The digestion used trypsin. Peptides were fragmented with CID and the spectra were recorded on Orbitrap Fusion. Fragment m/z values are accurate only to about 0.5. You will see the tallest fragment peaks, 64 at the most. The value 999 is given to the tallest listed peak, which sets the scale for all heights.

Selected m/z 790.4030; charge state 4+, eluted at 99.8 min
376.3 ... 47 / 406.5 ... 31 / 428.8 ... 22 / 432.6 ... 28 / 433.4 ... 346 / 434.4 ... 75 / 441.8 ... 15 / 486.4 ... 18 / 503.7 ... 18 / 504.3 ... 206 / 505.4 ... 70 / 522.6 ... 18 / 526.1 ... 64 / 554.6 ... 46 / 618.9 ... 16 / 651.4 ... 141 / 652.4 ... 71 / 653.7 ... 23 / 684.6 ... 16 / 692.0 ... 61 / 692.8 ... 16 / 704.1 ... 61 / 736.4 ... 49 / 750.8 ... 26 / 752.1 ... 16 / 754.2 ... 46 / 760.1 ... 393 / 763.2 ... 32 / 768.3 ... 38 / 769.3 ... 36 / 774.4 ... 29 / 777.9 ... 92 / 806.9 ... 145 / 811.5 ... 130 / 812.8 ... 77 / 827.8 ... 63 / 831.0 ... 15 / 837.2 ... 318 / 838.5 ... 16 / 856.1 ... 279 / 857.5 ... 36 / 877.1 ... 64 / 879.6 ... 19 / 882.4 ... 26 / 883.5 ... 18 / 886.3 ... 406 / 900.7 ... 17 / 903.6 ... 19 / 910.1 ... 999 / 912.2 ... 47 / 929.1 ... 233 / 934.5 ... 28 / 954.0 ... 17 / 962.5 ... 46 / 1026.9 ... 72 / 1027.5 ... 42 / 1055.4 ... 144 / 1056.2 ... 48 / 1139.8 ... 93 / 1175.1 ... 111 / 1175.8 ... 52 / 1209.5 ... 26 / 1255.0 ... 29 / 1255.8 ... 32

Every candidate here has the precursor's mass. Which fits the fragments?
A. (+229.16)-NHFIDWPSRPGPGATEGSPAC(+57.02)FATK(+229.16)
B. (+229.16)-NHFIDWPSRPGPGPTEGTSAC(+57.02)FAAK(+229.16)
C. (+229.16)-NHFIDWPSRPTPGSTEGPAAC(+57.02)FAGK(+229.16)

(C)

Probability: 0.99
Peak annotations:
b19+++ 760.1
y2+ 433.4
b21+++ 837.2
y3+ 504.3
y21+++ 806.9
b17++ 1055.4
y4+ 651.4
y5+ 811.5
y2+ 13C 434.4
y4+ 13C 652.4
y3+ 13C 505.4
b9++ 692.0
y1+ 376.3
y6+ 882.4
b5++ 428.8
y6+ 13C 883.5